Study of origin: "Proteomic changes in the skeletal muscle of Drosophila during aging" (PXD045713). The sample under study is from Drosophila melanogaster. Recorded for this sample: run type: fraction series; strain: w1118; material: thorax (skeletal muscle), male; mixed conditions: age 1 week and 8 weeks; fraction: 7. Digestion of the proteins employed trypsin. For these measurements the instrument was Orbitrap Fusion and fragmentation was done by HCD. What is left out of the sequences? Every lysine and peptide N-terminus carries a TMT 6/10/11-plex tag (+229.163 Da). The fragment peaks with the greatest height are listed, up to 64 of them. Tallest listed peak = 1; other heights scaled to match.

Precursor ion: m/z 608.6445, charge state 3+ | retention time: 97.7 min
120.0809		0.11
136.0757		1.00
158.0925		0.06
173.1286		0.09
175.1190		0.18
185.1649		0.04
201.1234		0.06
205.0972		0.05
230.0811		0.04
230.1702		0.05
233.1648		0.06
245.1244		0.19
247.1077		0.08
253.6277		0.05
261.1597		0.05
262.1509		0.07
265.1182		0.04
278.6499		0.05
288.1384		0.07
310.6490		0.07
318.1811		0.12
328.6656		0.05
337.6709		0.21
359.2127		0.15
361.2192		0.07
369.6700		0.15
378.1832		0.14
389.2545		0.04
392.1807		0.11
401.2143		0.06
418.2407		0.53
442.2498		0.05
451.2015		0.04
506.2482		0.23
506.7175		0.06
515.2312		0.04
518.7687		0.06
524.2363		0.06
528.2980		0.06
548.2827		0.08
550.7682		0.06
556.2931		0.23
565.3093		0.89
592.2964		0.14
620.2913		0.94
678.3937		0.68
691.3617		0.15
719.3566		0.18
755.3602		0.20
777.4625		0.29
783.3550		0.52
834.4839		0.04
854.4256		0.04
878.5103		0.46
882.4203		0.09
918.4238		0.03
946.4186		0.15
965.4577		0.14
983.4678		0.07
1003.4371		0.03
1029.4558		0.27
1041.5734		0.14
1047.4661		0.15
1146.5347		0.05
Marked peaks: 175.1190 y1 | 262.1509 y2 | 361.2192 y3 | 418.2407 y4 | 565.3093 y5 | 678.3937 y6 | 777.4625 y7 | 878.5103 y8 | 1041.5734 y9 | 359.2127 b1 | 506.2482 b2 | 620.2913 b3 | 783.3550 b4 | 946.4186 b5 | 1047.4661 b6 | 1146.5347 b7 | 158.0925 y1-NH3 | 245.1244 y2-NH3 | 401.2143 y4-NH3 | 548.2827 y5-NH3 | 442.2498 b2-CH4SO | 556.2931 b3-CH4SO | 719.3566 b4-CH4SO | 882.4203 b5-CH4SO | 983.4678 b6-CH4SO | 1029.4558 b6-H2O | 592.2964 a3 | 755.3602 a4 | 918.4238 a5 | 173.1286 int TV-CO | 201.1234 int TV | 205.0972 int FG | 233.1648 int LF-CO | 247.1077 int YT-H2O | 261.1597 int LF | 265.1182 int YT | 318.1811 int LFG | 120.0809 imm(F) | 136.0757 imm(Y) | 230.1702 cleaved tag
Call: EM[Oxidation]NYYTVLFGVSR (high)
Modified residues: oxidation on M2
Calculated mass: 1822.9127 Da
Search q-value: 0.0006
Observed mass: 1822.912 Da
Order taken from the database: none